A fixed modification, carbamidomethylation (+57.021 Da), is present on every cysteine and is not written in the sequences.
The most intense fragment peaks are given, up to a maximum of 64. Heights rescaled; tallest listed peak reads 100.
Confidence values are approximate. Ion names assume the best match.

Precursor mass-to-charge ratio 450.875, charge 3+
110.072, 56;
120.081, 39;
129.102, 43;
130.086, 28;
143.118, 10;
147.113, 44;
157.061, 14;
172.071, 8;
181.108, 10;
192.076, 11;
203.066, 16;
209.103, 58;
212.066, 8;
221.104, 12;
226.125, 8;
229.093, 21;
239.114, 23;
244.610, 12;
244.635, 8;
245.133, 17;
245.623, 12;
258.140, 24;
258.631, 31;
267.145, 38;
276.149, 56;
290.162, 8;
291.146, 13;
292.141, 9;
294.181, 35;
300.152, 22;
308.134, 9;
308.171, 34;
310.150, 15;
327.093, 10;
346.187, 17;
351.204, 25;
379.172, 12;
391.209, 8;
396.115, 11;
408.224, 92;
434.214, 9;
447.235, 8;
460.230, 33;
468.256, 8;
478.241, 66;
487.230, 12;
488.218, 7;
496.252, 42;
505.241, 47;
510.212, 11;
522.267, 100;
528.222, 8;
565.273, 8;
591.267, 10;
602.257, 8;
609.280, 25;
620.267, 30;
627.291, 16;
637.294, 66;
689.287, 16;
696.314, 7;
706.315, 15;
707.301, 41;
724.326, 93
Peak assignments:
- y1 +K, 147.11
- y2 +F, 294.18
- y3 +G, 351.20
- y4 +G, 408.22
- y5 +N, 522.27
- y6 +D, 637.29
- y7 +S, 724.33
- b3 +VAH, 308.17
- b5 +TS, 496.25
- b6 +M, 627.29
- y1-H2O, 129.10
- y1-NH3, 130.09
- y5-NH3, 505.24
- y6-NH3, 620.27
- y7-H2O, 706.32
- y7-NH3, 707.30
- b3-H2O, 290.16
- b4-H2O, 391.21
- b5-H2O, 478.24
- b6-H2O, 609.28
- b7-H2O, 696.31
- a2, 143.12
- a5, 468.26
- int NG, 172.07
- int AH-CO, 181.11
- int SD, 203.07
- int AH, 209.10
- int HT-H2O, 221.10
- int NGG, 229.09
- int HT, 239.11
- int AHT-H2O, 292.14
- int AHT, 310.15
- imm(H), 110.07
- imm(F), 120.08
Suggested sequence: VAHTSMSDNGGFK, 0.99
PTMs: none
Molecular formula: C56H87N17O20S
Calculated monoisotopic mass: 1349.6034 Da
Intensity explained: 71%
Bonds covered: 9 of 12
From protein: U5 small nuclear ribonucleoprotein TSSC4 (TSSC4, Q9Y5U2)
Position in protein: 111-123

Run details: The sample material stems from Homo sapiens. Precursors were fragmented using HCD.